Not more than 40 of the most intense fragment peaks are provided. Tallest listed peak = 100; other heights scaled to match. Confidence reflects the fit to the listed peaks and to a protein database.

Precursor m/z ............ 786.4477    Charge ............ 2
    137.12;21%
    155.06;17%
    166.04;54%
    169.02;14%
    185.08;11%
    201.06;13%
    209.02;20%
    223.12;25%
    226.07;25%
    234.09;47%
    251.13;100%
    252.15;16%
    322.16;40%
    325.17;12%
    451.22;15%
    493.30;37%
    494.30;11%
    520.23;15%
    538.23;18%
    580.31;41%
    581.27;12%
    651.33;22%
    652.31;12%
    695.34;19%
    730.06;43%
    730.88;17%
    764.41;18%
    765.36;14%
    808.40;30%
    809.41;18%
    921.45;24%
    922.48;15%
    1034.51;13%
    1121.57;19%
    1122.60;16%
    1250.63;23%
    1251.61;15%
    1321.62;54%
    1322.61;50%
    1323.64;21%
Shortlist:
* IHAESLLLDSPAVAK(+8.01) [confident, 99%]
PTMs: a heavy SILAC label on K15; Error: -0.1 ppm; Intensity explained: 79%; Bonds covered: 13 of 14; Protein: Oxysterol-binding protein-related protein 3 (OSBPL3, Q9H4L5); Location: 401-415; Taxon: Homo sapiens; Observed mass: 1570.881 Da
Peaks accounted for: 155.06 [y1], 226.07 [y2], 325.17 [y3], 493.30 [y5], 580.31 [y6], 695.34 [y7], 808.40 [y8], 921.45 [y9], 1034.51 [y10], 1121.57 [y11], 1250.63 [y12], 1321.62 [y13], 730.06 [y14++], 251.13 [b2], 322.16 [b3], 451.22 [b4], 538.23 [b5], 651.33 [b6], 764.41 [b7], 137.12 [y1-H2O], 209.02 [y2-NH3], 520.23 [b5-H2O], 223.12 [a2], 494.30 [y5 iso1], 581.27 [y6 iso1], 652.31 [b6 iso1], 809.41 [y8 iso1], 922.48 [y9 iso1], 1122.60 [y11 iso1], 1251.61 [y12 iso1], 1322.61 [y13 iso1]

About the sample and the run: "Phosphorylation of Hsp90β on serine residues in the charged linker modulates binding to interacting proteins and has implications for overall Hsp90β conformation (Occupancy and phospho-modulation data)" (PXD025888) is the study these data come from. The sample material stems from Homo sapiens. The mass spectrometer used for acquisition was Orbitrap Fusion. Fragment tolerance: 0.5 m/z.